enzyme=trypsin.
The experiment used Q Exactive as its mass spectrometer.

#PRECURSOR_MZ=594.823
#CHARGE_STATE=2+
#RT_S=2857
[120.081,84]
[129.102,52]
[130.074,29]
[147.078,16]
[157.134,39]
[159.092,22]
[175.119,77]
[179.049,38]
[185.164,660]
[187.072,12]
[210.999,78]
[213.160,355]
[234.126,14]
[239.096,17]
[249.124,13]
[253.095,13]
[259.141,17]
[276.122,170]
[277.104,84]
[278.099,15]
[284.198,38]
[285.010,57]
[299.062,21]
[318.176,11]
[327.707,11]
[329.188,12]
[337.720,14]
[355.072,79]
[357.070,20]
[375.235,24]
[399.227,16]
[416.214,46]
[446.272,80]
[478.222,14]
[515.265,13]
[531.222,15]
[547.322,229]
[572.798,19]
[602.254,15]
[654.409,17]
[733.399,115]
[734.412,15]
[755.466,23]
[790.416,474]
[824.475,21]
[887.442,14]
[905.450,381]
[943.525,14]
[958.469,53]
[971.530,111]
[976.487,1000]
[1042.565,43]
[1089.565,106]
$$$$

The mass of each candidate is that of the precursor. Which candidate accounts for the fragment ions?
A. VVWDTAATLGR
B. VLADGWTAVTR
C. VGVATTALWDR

Choice B (VLADGWTAVTR).

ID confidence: firm, 99%
Annotated peaks:
159.092  imm W
175.119  y1
185.164  a2
187.072  int(AD)
213.160  b2
259.141  y2-NH3
284.198  b3
375.235  y3
399.227  b4
446.272  y4
547.322  y5
733.399  y6
790.416  y7
887.442  y8-H2O
905.450  y8
958.469  y9-H2O
976.487  y9
1089.565  y10